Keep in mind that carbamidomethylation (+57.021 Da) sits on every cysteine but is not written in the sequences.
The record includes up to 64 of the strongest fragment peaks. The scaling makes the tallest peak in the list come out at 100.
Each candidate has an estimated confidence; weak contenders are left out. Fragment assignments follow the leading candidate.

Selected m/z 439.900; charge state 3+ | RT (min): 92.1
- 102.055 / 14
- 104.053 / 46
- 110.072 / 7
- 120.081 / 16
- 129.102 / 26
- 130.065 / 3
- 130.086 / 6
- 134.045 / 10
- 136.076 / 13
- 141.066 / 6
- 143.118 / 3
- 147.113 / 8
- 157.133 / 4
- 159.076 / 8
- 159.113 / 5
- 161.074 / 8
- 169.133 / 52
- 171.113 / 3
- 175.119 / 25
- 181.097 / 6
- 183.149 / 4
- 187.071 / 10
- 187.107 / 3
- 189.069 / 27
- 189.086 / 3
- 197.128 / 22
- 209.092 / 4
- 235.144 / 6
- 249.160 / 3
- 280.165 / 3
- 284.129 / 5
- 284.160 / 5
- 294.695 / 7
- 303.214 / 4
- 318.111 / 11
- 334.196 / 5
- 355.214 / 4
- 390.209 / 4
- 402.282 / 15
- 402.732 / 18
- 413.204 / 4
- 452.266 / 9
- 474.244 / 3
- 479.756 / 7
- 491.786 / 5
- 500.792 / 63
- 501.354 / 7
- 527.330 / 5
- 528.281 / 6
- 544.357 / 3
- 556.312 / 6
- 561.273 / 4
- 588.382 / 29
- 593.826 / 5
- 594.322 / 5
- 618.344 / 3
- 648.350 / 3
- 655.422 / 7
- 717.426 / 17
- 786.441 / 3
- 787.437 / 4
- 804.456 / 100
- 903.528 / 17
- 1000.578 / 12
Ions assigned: {"y7": 804.46, "y9++": 500.79, "internal-PV-CO": 169.13, "M immonium": 104.05, "y5": 588.38, "b2": 189.07, "y1": 175.12, "internal-PV": 197.13, "y7++": 402.73, "y8": 903.53, "y6": 717.43, "y3": 402.28, "E immonium": 102.06, "y9": 1000.58, "b3": 318.11, "internal-GE": 187.07, "y8++": 452.27, "internal-GE-CO": 159.08, "a2": 161.07, "y4": 501.35, "y5++": 294.70, "y10-H2O++": 556.31, "y9-H2O++": 491.79, "y11++ M+1": 594.32, "internal-PVS": 284.16, "y9+++": 334.20, "y11++": 593.83, "internal-VS-CO": 159.11, "internal-EPVS": 413.20, "y2": 303.21, "y7-NH3": 787.44, "y7-H2O": 786.44, "internal-VS": 187.11}
Best match: MGEPVSESVVKR
Match confidence: 0.99
Modifications: none
Monoisotopic mass: 1316.6758 Da
Backbone bonds with an ion: 11 of 11
Protein: Zinc finger transcription factor Trps1 (TRPS1, Q9UHF7)
Protein positions: 756-767
Order not fixed by the main ion series: none

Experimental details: Sample: Homo sapiens. Sample conditions: material: cell line; strain: PEO1. Digestion: trypsin. Method used for fragmentation: HCD.